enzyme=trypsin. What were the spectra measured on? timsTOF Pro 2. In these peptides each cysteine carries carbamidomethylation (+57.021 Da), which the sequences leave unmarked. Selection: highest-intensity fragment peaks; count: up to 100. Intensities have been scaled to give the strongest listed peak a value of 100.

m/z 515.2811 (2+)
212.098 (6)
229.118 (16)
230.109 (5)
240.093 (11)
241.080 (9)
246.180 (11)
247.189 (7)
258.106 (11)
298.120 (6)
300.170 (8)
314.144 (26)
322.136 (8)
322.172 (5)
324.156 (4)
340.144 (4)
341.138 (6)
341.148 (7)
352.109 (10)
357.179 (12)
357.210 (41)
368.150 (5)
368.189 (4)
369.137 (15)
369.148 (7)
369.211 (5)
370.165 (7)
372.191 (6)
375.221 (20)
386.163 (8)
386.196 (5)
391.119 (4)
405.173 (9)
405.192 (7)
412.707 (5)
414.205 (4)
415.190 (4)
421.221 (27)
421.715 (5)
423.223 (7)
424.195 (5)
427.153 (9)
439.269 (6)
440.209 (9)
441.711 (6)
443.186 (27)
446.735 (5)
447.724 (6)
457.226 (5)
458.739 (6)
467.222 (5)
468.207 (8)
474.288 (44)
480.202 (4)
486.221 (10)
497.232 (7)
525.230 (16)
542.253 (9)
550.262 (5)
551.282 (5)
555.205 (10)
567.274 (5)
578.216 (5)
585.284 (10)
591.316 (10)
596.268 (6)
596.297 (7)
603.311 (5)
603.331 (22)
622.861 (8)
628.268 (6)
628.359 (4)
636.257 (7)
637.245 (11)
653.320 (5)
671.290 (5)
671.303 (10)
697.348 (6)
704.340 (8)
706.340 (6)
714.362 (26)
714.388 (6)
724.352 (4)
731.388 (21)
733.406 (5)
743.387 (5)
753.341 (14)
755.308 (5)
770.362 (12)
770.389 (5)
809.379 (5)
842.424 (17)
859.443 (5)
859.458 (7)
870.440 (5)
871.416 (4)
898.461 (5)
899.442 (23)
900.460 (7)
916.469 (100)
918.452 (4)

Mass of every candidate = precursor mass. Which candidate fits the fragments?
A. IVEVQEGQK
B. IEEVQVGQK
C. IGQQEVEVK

C, sequence IGQQEVEVK.

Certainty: secure, 99%
Fragment matches: 246.180 = y2, 314.144 = internal-GQQ, 357.210 = y3-H2O, 375.221 = y3, 386.163 = internal-QQE, 421.221 = y7-H2O++, 421.715 = y7-NH3++, 443.186 = internal-GQQE, 457.226 = internal-EVEV, 458.739 = y8++, 474.288 = y4, 603.331 = y5, 714.362 = y6-NH3, 731.388 = y6, 842.424 = y7-NH3, 859.458 = y7, 898.461 = y8-H2O, 899.442 = y8-NH3, 916.469 = y8